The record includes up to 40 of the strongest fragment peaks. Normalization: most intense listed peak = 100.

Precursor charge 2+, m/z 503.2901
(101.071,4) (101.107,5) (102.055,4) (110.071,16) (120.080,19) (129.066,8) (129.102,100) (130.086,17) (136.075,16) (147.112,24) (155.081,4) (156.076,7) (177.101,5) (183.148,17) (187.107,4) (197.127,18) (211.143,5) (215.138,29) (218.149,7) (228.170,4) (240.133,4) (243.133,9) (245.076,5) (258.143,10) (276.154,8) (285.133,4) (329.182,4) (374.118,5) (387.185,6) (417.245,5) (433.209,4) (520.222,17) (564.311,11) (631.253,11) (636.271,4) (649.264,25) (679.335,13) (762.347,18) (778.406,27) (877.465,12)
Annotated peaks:
101.071	imm Q
101.107	a1
120.080	imm F
129.102	y1-H2O
130.086	y1-NH3
147.112	y1
211.143	b2-NH3
218.149	y2
228.170	b2
329.182	y3-NH3
417.245	y4
433.209	internal VDFA
564.311	y5
679.335	y6
778.406	y7
877.465	y8
Ranking:
* KVVDFAQAK (confidence 99%)
Mods: none
Error: +0.2 ppm
Explained intensity: 51%
Bonds covered: 7 of 8
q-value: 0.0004
Measured neutral mass: 1004.566 Da
Residues the ladder does not order: A6-Q7

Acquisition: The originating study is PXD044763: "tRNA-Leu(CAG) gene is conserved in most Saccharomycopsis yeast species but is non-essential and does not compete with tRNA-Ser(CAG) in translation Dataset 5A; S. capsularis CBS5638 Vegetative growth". The sample derives from Saccharomycopsis capsularis. Experimental condition: strain: CBS5638; material: cells; time: 3 days (vegetative growth); medium: YPD agar. Enzymatic digestion was performed using trypsin. Mass spectrometer used: Q Exactive. Where isotope peaks gave a fragment's charge, it was converted to its singly charged m/z.